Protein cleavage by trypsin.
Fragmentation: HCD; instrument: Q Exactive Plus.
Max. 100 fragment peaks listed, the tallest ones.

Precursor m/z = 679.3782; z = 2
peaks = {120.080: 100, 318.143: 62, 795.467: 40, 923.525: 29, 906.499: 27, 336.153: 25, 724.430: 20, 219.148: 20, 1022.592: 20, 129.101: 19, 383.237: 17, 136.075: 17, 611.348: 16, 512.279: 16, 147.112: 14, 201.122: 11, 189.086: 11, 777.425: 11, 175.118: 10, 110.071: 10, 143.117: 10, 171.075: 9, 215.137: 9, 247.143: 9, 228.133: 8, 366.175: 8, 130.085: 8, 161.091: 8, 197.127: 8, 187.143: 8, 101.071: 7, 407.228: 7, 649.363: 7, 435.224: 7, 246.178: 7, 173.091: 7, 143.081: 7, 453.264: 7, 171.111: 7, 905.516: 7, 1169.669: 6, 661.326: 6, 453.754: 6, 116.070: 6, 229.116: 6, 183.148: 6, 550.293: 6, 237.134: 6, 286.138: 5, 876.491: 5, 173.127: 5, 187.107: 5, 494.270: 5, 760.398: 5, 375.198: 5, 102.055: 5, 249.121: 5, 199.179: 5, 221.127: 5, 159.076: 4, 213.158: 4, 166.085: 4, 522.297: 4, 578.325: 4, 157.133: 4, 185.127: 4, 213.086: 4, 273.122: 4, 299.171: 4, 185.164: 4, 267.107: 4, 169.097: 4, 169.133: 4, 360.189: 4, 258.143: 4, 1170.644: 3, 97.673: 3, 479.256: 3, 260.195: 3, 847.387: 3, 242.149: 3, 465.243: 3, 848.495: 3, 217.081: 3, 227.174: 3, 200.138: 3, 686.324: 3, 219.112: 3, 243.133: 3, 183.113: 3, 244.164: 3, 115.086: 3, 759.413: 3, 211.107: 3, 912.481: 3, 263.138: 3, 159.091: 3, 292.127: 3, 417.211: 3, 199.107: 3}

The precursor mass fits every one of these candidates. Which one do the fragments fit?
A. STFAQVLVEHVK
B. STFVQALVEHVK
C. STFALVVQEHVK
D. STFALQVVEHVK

B, STFVQALVEHVK.

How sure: 0.99
Marked peaks: 101.071 [Imm-Q], 102.055 [Imm-E], 110.071 [Imm-H], 120.080 [Imm-F], 129.101 [y1-18], 130.085 [y1-17], 147.112 [y1], 157.133 [int(AL-28)], 161.091 [a2], 171.075 [b2-18], 185.127 [int(AL)], 185.164 [int(LV-28)], 189.086 [b2], 200.138 [int(VQ-28)], 201.122 [int(VE-28)], 211.107 [int(VE-18)], 213.158 [int(LV)], 219.148 [int(FV-28)], 221.127 [int(TF-28)], 228.133 [int(VQ)], 229.116 [int(VE)], 237.134 [int(HV)], 246.178 [y2], 247.143 [int(FV)], 249.121 [int(TF)], 267.107 [int(EH)], 299.171 [int(VQA)], 318.143 [b3-18], 336.153 [b3], 366.175 [int(VEH)], 375.198 [int(FVQ)], 383.237 [y3], 407.228 [a4], 417.211 [b4-18], 435.224 [b4], 453.264 [y8-18(2+)], 453.754 [y8-17(2+)], 465.243 [int(VEHV)], 479.256 [int(LVEH)], 494.270 [y4-18], 512.279 [y4], 611.348 [y5], 724.430 [y6], 795.467 [y7], 905.516 [y8-18], 906.499 [y8-17], 923.525 [y8], 1022.592 [y9], 1169.669 [y10]